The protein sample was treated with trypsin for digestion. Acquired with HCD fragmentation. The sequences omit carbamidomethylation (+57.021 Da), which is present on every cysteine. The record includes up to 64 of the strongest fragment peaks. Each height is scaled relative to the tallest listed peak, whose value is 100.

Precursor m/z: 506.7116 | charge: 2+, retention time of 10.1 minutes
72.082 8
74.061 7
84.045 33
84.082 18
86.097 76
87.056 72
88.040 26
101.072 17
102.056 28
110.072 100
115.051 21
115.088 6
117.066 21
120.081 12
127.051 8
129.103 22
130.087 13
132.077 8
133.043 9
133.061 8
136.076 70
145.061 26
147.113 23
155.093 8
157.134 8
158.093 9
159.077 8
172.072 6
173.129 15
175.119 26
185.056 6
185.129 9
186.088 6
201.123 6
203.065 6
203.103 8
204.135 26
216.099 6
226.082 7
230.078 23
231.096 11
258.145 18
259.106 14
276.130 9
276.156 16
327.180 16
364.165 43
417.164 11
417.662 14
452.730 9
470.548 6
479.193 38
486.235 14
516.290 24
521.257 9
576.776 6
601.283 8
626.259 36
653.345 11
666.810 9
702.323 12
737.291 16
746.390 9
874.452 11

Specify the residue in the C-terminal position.
Lysine [K].

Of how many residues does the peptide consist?
Number of residues: 9.

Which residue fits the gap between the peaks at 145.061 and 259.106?
gap=114.045; residue=asparagine (N); residue mass=114.043

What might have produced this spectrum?
1) SGNQFDCGK (confidence 99%)

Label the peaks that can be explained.
m/z 147.11: y1
m/z 204.14: y2
m/z 364.17: y3
m/z 479.19: y4
m/z 626.26: y5
m/z 145.06: b2
m/z 259.11: b3
m/z 129.10: y1-H2O
m/z 130.09: y1-NH3
m/z 231.10: y4-H2O++
m/z 737.29: y6-NH3
m/z 127.05: b2-H2O
m/z 117.07: a2
m/z 84.05: Q-NH3 immonium
m/z 84.08: K-NH3 immonium
m/z 87.06: N immonium
m/z 88.04: D immonium
m/z 101.07: Q immonium
m/z 120.08: F immonium
m/z 133.04: C(cam) immonium

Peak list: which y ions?
y1, y2, y3, y4 and y5.

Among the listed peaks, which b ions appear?
b2 and b3.

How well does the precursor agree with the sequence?
Calc. m/z 506.7113, error +0.6 ppm.